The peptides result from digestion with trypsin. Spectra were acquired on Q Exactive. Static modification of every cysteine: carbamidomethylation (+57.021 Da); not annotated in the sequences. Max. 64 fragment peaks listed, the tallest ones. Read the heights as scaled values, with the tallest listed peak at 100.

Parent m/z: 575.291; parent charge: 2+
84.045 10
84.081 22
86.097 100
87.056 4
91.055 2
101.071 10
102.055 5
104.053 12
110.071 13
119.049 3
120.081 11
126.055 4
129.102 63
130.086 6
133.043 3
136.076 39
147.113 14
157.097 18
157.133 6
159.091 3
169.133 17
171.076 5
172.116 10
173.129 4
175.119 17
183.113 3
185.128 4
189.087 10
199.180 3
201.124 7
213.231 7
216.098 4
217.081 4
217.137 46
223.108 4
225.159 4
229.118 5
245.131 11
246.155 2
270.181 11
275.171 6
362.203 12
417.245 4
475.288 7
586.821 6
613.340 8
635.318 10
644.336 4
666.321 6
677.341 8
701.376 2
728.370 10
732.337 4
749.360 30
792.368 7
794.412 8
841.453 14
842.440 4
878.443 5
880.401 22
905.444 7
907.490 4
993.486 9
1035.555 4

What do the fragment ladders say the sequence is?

The 2+ precursor ion, m/z 575.291, has neutral mass 1148.567 Da.

The y ions, taken from the C-terminus, build up from water plus a proton (19.018):
y1 147.113: +128.095 = K
y ion 275.171: +128.058 = possibly Q, or A + G
y ion 362.203: +87.032 = S
y ion 475.288: +113.085 = L/I
y ion 635.318: +160.030 = C(+57.02)
y ion 749.360: +114.042 = N
y ion 880.401: +131.041 = M
y ion 993.486: +113.085 = L/I
Last y ion to whole peptide (MH+): 156.09 = possibly R, or G + V

With a proton (1.007) as the starting point, the b ladder from the N-terminus reads:
b ion 157.097: +156.090 = possibly R, or G + V
b ion 270.181: +113.084 = L/I

Combined: <gap 156.090>LMNCLS<gap 128.058>K. These steps give only the mass of each gap. I and L are not distinguished.

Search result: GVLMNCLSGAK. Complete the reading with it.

The gap of 156.090 is GV, calculated 156.090.
The gap of 128.058 is GA, calculated 128.059.
Its calculated mass is 1148.568 Da, and the precursor gives 1148.567.

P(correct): 99%
Marked peaks:
  84.081 immonium K-17
  86.097 immonium L/I
  87.056 immonium N
  104.053 immonium M
  129.102 a2
  130.086 y1-17
  133.043 immonium C(cam)
  147.113 y1
  157.097 b2
  201.124 y2-17
  216.098 internal SGA
  217.137 internal LM-28
  245.131 internal LM
  270.181 b3
  275.171 y3
  362.203 y4
  475.288 y5
  635.318 y6
  732.337 y7-17
  749.360 y7
  880.401 y8
  993.486 y9